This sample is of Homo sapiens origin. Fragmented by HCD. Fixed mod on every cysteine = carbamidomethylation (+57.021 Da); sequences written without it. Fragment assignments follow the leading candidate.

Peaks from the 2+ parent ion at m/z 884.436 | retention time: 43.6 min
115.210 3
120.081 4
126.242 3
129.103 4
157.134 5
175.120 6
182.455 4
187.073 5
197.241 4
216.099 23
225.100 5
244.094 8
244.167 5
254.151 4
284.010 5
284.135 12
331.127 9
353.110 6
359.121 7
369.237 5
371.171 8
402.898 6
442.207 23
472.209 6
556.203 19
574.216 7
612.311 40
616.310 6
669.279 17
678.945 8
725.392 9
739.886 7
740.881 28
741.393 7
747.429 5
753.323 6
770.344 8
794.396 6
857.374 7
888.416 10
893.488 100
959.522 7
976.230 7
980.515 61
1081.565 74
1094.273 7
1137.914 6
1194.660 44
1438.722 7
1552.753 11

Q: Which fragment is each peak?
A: 284.14 y2 +HQ, 371.17 y3 +S, 442.21 y4 +A, 612.31 y6 +GL, 725.39 y7 +L, 893.49 y9 +PA, 980.52 y10 +S, 1081.57 y11 +T, 1194.66 y12 +L, 1552.75 y16, 216.10 b2 +SQ, 331.13 b3 +D, 574.22 b6 +GGE, 556.20 b6-H2O, 669.28 b7-H2O, 770.34 b8-H2O, 857.37 b9-H2O, 187.07 internal GE, 225.10 internal SH, 244.09 internal QD, 359.12 internal DGGE

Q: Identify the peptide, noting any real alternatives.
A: SQDGGELTSPALGLASHQ, probability 0.99

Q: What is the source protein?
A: Homer protein homolog 3 (HOMER3, Q9NSC5), residues 120 to 137.

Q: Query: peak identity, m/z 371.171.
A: m/z 371.171, ion y3, the last 3 residues (SHQ), charge 1+.